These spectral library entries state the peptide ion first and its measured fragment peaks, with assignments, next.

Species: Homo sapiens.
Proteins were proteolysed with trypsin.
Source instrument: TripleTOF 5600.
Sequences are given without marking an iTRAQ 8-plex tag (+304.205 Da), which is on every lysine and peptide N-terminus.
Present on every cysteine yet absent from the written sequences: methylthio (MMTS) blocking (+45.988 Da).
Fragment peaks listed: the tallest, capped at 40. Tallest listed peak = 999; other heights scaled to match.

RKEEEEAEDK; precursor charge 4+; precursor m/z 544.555
  102.053   189
  129.101   149
  141.099   193
  143.103   236
  145.106   172
  147.112   126
  155.082   110
  158.082   150
  159.103   146
  160.092   200
  161.109   153
  165.116   120
  173.089   120
  201.182   999
  203.182   338
  205.192   162
  219.193   539
  221.192   175
  223.203   116
  241.081   100
  305.211   159 (cleaved tag)
  323.220   149
  418.249   131
  427.593   102 (b5+++)
  444.295   135
  451.320   585 (y1+)
  461.289   175
  540.059   135 (p-H2O++++)
  540.297   106 (p-NH3++++)
  566.346   444 (y2+)
  567.321   183
  575.634   153 (b9+++)
  677.365   116 (y3-H2O+)
  695.394   164 (y3+)
  705.409   142 (b6++)
  1088.104   860 (p++)
  1280.733   144 (b5+)
  1409.788   196 (b6+)
  1609.849   121 (b8+)
  2014.086   118
Estimated confidence: 99%

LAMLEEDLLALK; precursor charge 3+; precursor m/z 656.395
  143.103   151
  145.105   151
  149.036   207
  167.048   68
  175.115   83
  185.127   106 (internal LA)
  201.183   354
  203.185   91
  215.121   68
  219.197   219
  229.123   61
  305.211   212 (cleaved tag)
  356.107   68
  367.232   60
  409.013   83
  411.014   83
  413.010   214
  415.000   242
  418.296   340 (b1+)
  450.316   60
  451.317   999 (y1+)
  467.072   53
  487.205   60 (internal LEED)
  489.335   596 (b2+)
  564.399   725 (y2+)
  592.374   60 (a3+)
  618.206   68
  620.227   53
  620.368   632 (b3+)
  635.439   528 (y3+)
  646.425   60
  733.451   348 (b4+)
  748.520   176 (y4+)
  862.492   129 (b5+)
  959.591   31 (y6-NH3+)
  991.513   60
  1105.569   55
  1106.574   884 (b7+)
  1107.558   75
  1219.644   227 (b8+)
Estimated confidence: 99%

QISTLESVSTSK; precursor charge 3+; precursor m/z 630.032
  136.076   290
  141.098   193
  143.102   338
  145.104   508
  147.113   459
  149.116   146
  158.092   171
  159.110   263
  160.088   170
  187.105   152
  199.072   242
  201.184   946
  203.186   314
  205.188   193
  219.199   500
  305.211   395 (cleaved tag)
  382.061   193
  415.247   169
  420.236   291
  433.266   999 (b1+)
  451.315   987 (y1+)
  538.330   444
  538.370   291
  546.356   496 (b2+)
  564.385   149
  633.397   230 (b3+)
  639.392   316 (y3+)
  676.386   266
  690.406   242
  716.421   604 (b4-H2O+)
  726.409   508
  726.455   162
  734.417   195 (b4+)
  734.460   193
  839.456   243
  840.439   178
  847.526   316 (b5+)
  976.548   243 (b6+)
  1045.578   549 (b7-H2O+)
  1259.817   251
Estimated confidence: 99%